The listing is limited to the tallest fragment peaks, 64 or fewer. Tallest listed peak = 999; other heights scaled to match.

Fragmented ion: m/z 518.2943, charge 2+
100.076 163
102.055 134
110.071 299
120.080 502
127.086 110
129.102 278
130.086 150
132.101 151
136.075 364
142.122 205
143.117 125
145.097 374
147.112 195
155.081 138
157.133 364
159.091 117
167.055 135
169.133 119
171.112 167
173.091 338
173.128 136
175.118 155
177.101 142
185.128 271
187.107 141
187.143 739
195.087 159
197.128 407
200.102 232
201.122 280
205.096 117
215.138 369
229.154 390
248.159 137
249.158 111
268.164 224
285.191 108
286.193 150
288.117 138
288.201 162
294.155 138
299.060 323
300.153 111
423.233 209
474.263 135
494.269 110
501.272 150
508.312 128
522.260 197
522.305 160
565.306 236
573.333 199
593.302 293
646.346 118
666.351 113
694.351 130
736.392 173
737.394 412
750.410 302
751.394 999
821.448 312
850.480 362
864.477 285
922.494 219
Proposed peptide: ITADLVGHPL
How sure: 99%
Elemental formula: C47H78N12O14; Error: -1.9 ppm; Share of listed intensity explained: 28%; Backbone bonds with an ion: 7 of 9; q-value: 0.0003
Peak labels: a2 at 187.143, b2-18 at 197.128, y2 at 229.154, b2 at 215.138, y8 at 821.448, y7 at 750.410, imm(H) at 110.071, b3-18 at 268.164, y9 at 922.494, y4 at 423.233, y5 at 522.305, y1 at 132.101, internal TAD at 288.117, internal VGH at 294.155, internal ADL at 300.153

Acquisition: This one is from Actinia fragacea. Recorded for this sample: extract: SDT buffer protein extract, trypsin digest. Digestion: trypsin. Fragmentation: HCD; instrument: Q Exactive HF.